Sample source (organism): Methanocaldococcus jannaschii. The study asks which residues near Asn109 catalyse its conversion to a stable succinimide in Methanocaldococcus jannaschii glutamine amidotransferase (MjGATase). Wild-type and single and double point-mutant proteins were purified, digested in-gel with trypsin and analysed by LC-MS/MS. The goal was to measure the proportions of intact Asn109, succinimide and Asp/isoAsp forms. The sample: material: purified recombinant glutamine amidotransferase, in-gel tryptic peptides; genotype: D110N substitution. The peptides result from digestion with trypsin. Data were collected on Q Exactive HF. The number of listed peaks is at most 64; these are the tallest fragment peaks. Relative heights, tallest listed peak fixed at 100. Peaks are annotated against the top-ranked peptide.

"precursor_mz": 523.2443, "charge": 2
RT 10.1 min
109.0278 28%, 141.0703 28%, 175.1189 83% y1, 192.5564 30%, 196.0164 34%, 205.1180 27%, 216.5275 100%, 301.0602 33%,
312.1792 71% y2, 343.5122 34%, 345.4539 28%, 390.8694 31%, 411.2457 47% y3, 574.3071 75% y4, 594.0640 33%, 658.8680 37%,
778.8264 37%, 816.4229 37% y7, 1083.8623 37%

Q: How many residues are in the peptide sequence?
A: 9 residues in total.

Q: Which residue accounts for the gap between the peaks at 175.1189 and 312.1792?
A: A difference of 137.0603 is observed; it matches histidine (H), residue mass 137.0589.

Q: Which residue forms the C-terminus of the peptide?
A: It is arginine (R).

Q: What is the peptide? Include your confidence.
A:
- DNGGQYVHR 99%

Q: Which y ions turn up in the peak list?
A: y1, y2, y3, y4 and y7.

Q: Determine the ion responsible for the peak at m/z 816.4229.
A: The ion y7 accounts for m/z 816.4229: the last 7 residues (GGQYVHR), charge 1+.

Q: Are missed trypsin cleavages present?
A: None present.